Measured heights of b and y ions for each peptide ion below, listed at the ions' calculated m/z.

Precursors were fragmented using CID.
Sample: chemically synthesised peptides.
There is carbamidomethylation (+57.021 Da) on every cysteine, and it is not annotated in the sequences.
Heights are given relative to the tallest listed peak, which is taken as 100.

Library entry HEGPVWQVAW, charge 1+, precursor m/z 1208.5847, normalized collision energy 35
(520.251, 8) [b5]
(689.341, 3) [y5]
(706.331, 19) [b6]
(788.409, 4) [y6]
(834.389, 30) [b7]
(885.462, 9) [y7]
(933.458, 71) [b8]
(942.483, 20) [y8]
(1004.495, 100) [b9]
(1071.526, 4) [y9]

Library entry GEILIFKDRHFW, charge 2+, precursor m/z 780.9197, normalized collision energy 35
(300.155, 21) [b3]
(352.166, 8) [y2]
(413.239, 25) [b4]
(489.224, 7) [y3]
(518.262, 4) [y7(2+)]
(526.324, 11) [b5]
(574.804, 16) [y8(2+)]
(605.341, 11) [b10(2+)]
(631.346, 21) [y9(2+)]
(645.326, 51) [y4]
(673.392, 7) [b6]
(678.875, 80) [b11(2+)]
(687.888, 81) [y10(2+)]
(752.409, 2) [y11(2+)]
(760.353, 26) [y5]
(801.487, 1) [b7]
(888.448, 38) [y6]
(916.514, 40) [b8]
(1035.516, 100) [y7]
(1072.615, 17) [b9]
(1148.600, 35) [y8]
(1209.674, 18) [b10]
(1261.684, 8) [y9]
(1356.742, 2) [b11]
(1374.768, 1) [y10]

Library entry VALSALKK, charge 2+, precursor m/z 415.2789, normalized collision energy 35
(147.113, 6) [y1]
(171.113, 31) [b2]
(275.208, 3) [y2]
(284.197, 6) [b3]
(330.226, 40) [y6(2+)]
(365.745, 37) [y7(2+)]
(371.229, 3) [b4]
(388.292, 5) [y3]
(442.266, 4) [b5]
(459.329, 13) [y4]
(546.361, 54) [y5]
(555.350, 6) [b6]
(659.445, 100) [y6]
(683.445, 4) [b7]
(730.482, 25) [y7]